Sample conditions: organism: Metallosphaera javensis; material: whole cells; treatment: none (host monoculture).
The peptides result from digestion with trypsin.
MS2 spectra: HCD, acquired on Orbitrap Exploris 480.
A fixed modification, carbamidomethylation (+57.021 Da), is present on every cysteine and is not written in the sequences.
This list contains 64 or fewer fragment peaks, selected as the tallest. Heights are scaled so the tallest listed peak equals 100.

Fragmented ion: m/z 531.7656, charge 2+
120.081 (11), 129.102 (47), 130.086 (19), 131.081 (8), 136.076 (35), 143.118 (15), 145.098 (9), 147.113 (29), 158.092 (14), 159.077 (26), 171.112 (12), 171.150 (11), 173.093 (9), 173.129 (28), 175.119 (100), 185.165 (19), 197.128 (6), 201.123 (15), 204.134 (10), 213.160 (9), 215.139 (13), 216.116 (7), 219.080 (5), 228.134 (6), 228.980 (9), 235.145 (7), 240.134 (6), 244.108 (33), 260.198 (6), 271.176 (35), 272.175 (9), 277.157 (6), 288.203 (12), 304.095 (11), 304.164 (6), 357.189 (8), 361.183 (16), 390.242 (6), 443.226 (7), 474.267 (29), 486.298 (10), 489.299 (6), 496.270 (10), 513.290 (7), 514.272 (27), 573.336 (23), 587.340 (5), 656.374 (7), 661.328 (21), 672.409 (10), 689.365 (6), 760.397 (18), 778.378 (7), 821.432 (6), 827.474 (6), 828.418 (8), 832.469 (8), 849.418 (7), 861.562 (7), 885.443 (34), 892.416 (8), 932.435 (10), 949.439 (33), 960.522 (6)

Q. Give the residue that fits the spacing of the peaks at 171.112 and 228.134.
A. The interval measures 57.022 and matches glycine (G), residue mass 57.021.

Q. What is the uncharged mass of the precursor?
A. 1061.517 Da, i.e. (m/z − 1.00728) × 2.

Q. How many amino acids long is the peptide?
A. The peptide has 10 residues.

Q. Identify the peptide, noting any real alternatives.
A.
  IGGDM(ox)VLGER [99%]

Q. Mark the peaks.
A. {"143.118": "a2", "158.092": "y1-17", "171.112": "b2", "175.119": "y1", "228.134": "b3", "304.164": "y2", "361.183": "y3", "474.267": "y4", "573.336": "y5", "656.374": "y6-64", "828.418": "y8-64", "885.443": "y9-64", "892.416": "y8", "949.439": "y9"}

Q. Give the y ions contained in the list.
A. y1, y2, y3, y4, y5, y8 and y9.